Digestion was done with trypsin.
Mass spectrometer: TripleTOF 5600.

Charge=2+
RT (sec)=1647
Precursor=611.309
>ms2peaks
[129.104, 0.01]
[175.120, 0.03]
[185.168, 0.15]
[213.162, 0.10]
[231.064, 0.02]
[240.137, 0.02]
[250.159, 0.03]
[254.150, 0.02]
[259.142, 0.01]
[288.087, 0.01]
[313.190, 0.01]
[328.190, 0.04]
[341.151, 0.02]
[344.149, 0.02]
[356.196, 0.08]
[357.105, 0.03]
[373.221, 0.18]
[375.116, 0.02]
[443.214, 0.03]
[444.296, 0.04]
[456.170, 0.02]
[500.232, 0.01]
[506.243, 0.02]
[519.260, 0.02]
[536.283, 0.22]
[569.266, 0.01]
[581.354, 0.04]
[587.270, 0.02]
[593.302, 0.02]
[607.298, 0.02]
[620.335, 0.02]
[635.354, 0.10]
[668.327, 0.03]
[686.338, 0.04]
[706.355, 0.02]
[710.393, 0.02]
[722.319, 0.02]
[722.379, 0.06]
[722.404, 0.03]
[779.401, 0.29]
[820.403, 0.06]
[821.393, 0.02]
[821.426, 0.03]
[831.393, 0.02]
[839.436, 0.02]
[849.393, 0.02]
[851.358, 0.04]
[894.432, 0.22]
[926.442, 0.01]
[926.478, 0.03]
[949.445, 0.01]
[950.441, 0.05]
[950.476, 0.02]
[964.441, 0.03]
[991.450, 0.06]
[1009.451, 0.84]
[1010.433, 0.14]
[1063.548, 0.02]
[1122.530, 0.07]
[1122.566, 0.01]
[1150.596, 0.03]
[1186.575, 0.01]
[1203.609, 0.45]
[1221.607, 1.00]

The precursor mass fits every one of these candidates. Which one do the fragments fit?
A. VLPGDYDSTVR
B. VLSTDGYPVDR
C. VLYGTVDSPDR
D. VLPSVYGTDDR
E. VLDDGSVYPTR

The peptide is VLDDGSVYPTR (E). Count of matched b and y ions: 4 for A, 6 for B, 4 for C, 4 for D and 16 for E.

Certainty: 0.99
Labelled peaks: y1+ = 175.120 | y3+ = 373.221 | y4+ = 536.283 | y5+ = 635.354 | y6+ = 722.379 | y7+ = 779.401 | y8+ = 894.432 | y9+ = 1009.451 | y10+ = 1122.530 | b2+ = 213.162 | b3+ = 328.190 | b4+ = 443.214 | b5+ = 500.232 | b6+ = 587.270 | b7+ = 686.338 | b8+ = 849.393 | y2-NH3+ = 259.142 | y3-NH3+ = 356.196 | y4-NH3+ = 519.260 | y9-H2O+ = 991.450 | b6-H2O+ = 569.266 | b7-H2O+ = 668.327 | b8-H2O+ = 831.393 | a2+ = 185.168 | p+ = 1221.607 | internal DDGS = 375.116